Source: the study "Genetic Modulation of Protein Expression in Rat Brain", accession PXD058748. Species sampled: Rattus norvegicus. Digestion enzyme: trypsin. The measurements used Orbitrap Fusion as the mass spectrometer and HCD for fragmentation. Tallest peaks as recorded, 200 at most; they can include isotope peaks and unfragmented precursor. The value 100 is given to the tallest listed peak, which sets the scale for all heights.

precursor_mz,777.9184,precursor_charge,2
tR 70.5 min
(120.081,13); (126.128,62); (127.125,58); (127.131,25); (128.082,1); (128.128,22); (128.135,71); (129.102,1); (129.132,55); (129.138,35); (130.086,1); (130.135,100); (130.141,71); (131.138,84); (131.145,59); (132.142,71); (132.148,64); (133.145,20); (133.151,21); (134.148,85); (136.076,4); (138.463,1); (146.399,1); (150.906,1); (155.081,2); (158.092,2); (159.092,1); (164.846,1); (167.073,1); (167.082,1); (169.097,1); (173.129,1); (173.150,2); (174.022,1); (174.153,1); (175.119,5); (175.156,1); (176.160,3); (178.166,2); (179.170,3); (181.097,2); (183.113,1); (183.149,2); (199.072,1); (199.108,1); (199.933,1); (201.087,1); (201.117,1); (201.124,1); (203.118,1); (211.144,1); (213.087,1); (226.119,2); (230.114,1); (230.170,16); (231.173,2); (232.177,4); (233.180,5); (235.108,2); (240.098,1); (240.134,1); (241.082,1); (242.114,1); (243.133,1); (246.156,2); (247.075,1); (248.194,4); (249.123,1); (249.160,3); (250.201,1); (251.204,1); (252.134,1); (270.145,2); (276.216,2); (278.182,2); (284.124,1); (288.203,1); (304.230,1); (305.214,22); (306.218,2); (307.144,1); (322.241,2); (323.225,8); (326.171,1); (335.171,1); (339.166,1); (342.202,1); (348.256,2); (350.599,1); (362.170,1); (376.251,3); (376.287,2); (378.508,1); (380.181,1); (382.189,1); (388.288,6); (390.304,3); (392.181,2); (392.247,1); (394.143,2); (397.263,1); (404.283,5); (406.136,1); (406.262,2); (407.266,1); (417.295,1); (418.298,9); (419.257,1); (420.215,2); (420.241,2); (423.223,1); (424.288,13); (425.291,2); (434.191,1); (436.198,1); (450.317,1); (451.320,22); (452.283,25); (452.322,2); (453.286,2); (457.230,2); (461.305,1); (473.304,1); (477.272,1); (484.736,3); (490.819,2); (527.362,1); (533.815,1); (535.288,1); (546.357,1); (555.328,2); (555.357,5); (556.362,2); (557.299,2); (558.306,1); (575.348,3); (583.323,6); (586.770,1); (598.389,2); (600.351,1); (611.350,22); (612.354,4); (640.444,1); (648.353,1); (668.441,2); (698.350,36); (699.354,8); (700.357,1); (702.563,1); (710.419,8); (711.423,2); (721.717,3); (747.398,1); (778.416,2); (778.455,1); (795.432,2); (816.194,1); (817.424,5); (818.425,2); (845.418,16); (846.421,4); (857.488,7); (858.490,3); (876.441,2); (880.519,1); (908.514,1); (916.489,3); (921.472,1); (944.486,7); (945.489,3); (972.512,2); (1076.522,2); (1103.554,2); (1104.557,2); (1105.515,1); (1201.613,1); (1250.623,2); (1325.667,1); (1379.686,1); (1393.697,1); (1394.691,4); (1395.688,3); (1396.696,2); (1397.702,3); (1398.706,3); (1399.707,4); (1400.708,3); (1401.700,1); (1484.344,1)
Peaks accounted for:
451.32,y1 +K(tmtpro)
611.35,y2 +C(cam)
710.42,y3 +V
857.49,y4 +F
972.51,y5 +D
1103.55,y6 +M
452.28,b1 +(tmtpro)-F
583.32,b2 +M
698.35,b3 +D
845.42,b4 +F
944.49,b5 +V
424.29,a1
555.33,a2
817.42,a4
916.49,a5
247.08,int MD
362.17,int DFV
394.14,int MDF
120.08,Imm-F
305.21,tag ion
126.13,reporter
127.13,reporter
127.13,reporter
128.13,reporter
128.14,reporter
129.13,reporter
129.14,reporter
130.14,reporter
130.14,reporter
131.14,reporter
131.15,reporter
132.14,reporter
132.15,reporter
133.15,reporter
133.15,reporter
134.15,reporter
306.22,tag ion isotope
425.29,a1 isotope
452.32,y1 isotope
453.29,b1 isotope
612.35,y2 isotope
699.35,b3 isotope
700.36,b3 2nd isotope
711.42,y3 isotope
818.43,a4 isotope
846.42,b4 isotope
858.49,y4 isotope
945.49,b5 isotope
1104.56,y6 isotope
Leading candidate: (tmtpro)-FMDFVC(cam)K(tmtpro)
How sure: 99%
Modified residues: a TMTpro tag on the N-terminus, carbamidomethylation on C6 and a TMTpro tag on K7; Calculated mass: 1553.8231 Da; Precursor error: -0.6 ppm; Matched intensity: 82%; From protein: Sortilin-related receptor (Sorl1, P0DSP1); Position in protein: 1278-1284; Taxon: Rattus norvegicus; Observed mass: 1553.822 Da